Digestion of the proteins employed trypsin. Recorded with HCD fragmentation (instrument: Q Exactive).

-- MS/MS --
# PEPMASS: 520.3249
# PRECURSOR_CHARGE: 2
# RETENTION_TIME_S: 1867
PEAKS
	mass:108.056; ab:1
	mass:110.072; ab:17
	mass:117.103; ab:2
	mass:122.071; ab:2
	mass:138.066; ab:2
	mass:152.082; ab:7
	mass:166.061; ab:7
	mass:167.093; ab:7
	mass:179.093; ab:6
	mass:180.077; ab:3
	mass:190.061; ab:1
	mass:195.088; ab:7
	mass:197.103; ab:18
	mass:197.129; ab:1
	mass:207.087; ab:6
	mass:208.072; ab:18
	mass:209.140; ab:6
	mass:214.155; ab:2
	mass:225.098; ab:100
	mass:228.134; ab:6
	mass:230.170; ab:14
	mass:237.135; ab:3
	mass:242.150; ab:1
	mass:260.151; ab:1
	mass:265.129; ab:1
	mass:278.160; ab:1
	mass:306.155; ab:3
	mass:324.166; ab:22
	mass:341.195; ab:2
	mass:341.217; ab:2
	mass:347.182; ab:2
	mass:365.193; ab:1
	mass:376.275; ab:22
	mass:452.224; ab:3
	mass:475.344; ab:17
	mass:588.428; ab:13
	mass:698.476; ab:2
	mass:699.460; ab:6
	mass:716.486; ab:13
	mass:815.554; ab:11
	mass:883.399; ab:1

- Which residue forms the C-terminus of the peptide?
  It is lysine (K).

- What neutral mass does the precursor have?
  1038.635 Da, the result of (m/z minus 1.00728) times 2.

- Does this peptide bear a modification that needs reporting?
  Yes, record a TMT 6/10/11-plex tag on K7.

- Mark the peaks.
  110.072 -> Imm-H; 197.103 -> a2; 207.087 -> b2-H2O; 209.140 -> int HV-CO; 214.155 -> int QL-CO; 225.098 -> b2; 228.134 -> int VQ; 230.170 -> whole tag; 237.135 -> int HV; 242.150 -> int QL; 306.155 -> b3-H2O; 324.166 -> b3; 341.217 -> int VQL; 365.193 -> int HVQ; 376.275 -> y1; 452.224 -> b4; 475.344 -> y2; 588.428 -> y3; 698.476 -> y4-H2O; 699.460 -> y4-NH3; 716.486 -> y4; 815.554 -> y5

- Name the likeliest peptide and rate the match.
    SHVQLVK(+229.16) [0.90]

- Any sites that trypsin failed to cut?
  Missed sites: 0.